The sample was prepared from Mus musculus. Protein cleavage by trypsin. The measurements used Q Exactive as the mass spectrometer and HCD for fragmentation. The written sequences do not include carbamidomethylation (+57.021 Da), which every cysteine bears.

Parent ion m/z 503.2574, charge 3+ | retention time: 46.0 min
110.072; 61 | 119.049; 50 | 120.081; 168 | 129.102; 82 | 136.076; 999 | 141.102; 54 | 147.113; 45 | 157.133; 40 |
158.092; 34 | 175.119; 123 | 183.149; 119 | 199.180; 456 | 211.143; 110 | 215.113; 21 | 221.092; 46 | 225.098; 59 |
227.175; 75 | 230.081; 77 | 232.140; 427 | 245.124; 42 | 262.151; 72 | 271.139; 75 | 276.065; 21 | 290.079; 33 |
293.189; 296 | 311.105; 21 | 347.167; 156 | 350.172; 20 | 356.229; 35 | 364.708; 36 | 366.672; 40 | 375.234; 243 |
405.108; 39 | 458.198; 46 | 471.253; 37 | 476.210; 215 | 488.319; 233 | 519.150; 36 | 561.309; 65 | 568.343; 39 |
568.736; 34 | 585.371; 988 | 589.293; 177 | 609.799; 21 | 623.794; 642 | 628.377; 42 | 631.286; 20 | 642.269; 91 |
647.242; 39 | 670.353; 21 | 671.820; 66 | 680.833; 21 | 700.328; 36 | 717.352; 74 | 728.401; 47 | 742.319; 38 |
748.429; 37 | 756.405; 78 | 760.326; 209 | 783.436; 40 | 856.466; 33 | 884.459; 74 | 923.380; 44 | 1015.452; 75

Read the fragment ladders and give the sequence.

At charge 3+, a precursor m/z of 503.2574 gives a neutral mass of 1506.750 Da.

y series (read from the C-terminus; start 19.018, water plus a proton):
y1 175.119: +156.101 = R
y2 262.151: +87.032 = S
y3 375.234: +113.083 = L/I
y4 488.319: +113.085 = L/I
y5 585.371: +97.052 = P
y6 748.429: +163.058 = Y
What remains between the final y ion and the whole peptide (MH+)? 759.33 = residues left unassigned

The b ions, taken from the N-terminus, build up from a proton (1.007):
b 356.229: +355.222 = residues left unassigned
b 471.253: +115.024 = D
b 631.286: +160.033 = C(+57.02)
b 760.326: +129.040 = E

Partial sequence: [355.222]DCEYPLLSR. I and L are not distinguished.

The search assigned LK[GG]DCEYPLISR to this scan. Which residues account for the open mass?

355.222 = LK[GG] (calculated 355.222)
Whole peptide: calculated 1506.750 Da, measured 1506.750.

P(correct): 0.99
What each peak is:
ion	m/z
imm(Y)	136.076
y_1-17	158.092
y_1	175.119
internal-PL-28	183.149
internal-LI-28	199.180
internal-PL	211.143
internal-LI	227.175
y_2-17	245.124
y_2	262.151
internal-DC	276.065
internal-CE	290.079
y_5^2	293.189
b_2	356.229
y_3	375.234
internal-DCE	405.108
b_3	471.253
y_4	488.319
y_5-17	568.343
y_5	585.371
b_4	631.286
internal-K[GG]DCE	647.242
b_5-18	742.319
y_6	748.429
b_5	760.326